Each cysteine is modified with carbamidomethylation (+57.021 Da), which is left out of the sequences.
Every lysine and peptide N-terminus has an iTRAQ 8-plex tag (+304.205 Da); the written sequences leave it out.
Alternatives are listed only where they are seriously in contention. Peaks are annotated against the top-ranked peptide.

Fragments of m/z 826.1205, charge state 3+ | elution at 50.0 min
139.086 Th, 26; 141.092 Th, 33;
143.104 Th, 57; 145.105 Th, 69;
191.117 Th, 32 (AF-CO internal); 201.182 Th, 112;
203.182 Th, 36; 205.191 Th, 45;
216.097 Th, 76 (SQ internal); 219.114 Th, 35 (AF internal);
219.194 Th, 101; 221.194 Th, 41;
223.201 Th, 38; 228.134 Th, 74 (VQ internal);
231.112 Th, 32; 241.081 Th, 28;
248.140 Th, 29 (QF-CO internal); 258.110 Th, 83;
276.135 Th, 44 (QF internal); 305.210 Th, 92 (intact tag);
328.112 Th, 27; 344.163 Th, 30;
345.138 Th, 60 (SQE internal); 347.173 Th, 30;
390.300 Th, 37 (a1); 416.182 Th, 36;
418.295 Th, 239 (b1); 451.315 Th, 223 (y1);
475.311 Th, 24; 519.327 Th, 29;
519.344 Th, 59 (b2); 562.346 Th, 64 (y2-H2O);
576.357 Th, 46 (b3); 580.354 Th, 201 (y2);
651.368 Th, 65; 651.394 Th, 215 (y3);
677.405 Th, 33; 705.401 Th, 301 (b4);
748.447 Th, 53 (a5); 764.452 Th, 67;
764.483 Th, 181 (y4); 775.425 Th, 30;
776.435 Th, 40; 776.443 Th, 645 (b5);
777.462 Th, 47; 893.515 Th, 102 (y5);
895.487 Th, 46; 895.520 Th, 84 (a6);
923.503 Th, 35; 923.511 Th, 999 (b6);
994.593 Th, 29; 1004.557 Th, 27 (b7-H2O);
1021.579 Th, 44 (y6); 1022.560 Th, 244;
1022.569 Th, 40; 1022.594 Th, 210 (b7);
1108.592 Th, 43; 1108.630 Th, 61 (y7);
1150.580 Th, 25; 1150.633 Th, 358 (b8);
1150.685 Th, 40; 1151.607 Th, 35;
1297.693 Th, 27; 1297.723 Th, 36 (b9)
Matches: {"ITGEAFVQFASQELAEK": 0.99}
Precursor mass error: -3.0 ppm; Backbone bonds with an ion: 16 of 16; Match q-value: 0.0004; Source protein: RRM domain-containing protein (HNRNPF, A0ABI7WIR5); Location: 151-167; Order taken from the database: none

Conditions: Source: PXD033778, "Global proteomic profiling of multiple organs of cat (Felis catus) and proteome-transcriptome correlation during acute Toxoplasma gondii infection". Origin (species): Felis catus. Sample conditions: time: 7 days post-infection. Proteolysis: trypsin. Data acquired on TripleTOF 5600.